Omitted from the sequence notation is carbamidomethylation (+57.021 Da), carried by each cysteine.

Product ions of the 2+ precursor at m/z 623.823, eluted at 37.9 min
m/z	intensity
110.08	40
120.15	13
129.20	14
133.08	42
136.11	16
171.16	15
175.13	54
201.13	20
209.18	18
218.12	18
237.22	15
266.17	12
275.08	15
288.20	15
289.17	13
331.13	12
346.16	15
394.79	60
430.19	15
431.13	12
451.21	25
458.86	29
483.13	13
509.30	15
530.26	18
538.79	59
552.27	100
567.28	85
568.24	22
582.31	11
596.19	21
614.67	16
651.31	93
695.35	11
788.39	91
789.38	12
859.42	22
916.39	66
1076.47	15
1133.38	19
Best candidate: LGCGAHVTYLR [99%]
Theoretical neutral mass: 1245.6288 Da | Intensity explained: 76% | Bond coverage: 10 of 10 | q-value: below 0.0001 | Precursor neutral mass: 1245.631 Da | Order taken from the database: none
Assignments:
175.13  y(1) +R
288.20  y(2) +L
451.21  y(3) +Y
552.27  y(4) +T
651.31  y(5) +V
788.39  y(6) +H
394.79  y(6)++
859.42  y(7) +A
430.19  y(7)++
916.39  y(8) +G
458.86  y(8)++
1076.47  y(9) +C
538.79  y(9)++
1133.38  y(10) +G
567.28  y(10)++
171.16  b(2) +LG
331.13  b(3) +C
596.19  b(6) +GAH
695.35  b(7) +V
614.67  p-H2O++
110.08  H immonium
136.11  Y immonium
789.38  y(6) iso1

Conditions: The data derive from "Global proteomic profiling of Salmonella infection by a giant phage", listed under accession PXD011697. The sample material stems from Salmonella phage SPN3US. The sample: material: cells; medium: M9CA medium with glucose. The digesting enzyme was trypsin. Instrument | Orbitrap Fusion Lumos. Fragment m/z values are accurate only to about 0.5.